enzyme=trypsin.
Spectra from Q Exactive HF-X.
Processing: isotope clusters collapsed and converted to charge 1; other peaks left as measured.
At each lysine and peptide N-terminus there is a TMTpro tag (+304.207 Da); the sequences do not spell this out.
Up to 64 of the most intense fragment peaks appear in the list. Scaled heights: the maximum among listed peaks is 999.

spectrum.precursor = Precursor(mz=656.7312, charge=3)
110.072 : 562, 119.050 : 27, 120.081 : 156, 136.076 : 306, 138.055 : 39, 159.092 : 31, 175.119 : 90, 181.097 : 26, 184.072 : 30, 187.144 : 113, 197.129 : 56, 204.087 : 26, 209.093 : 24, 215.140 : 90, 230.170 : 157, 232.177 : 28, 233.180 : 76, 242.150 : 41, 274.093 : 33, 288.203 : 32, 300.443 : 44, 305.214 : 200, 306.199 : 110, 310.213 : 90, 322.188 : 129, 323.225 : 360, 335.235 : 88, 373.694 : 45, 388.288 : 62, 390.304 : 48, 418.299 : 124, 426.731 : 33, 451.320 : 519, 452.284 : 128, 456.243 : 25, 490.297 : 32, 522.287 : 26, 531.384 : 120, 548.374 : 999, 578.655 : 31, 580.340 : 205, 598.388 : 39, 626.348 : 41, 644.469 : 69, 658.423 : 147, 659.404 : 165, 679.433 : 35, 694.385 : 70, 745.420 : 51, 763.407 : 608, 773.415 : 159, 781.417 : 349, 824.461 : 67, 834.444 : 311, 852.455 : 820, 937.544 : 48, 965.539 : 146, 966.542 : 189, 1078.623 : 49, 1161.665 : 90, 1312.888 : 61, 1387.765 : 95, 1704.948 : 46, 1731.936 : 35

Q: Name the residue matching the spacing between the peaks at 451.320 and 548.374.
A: Peak-to-peak difference 97.054; matches proline (P), residue mass 97.053.

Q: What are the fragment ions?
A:
451.320: y1
548.374: y2
452.284: b1
580.340: b2
694.385: b3
781.417: b4
852.455: b5
965.539: b6
1078.623: b7
658.423: y3-H2O
659.404: y3-NH3
763.407: b4-H2O
834.444: b5-H2O
1161.665: b8-H2O
824.461: a5
937.544: a6
187.144: int(LT-CO)
197.129: int(LT-H2O)
215.140: int(LT)
242.150: int(IQ)
120.081: imm(F)
305.214: cleaved tag

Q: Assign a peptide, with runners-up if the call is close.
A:
1) FQNSAILTIQPK	0.99

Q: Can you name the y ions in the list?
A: y1 and y2.

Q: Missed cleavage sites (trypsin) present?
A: There are none.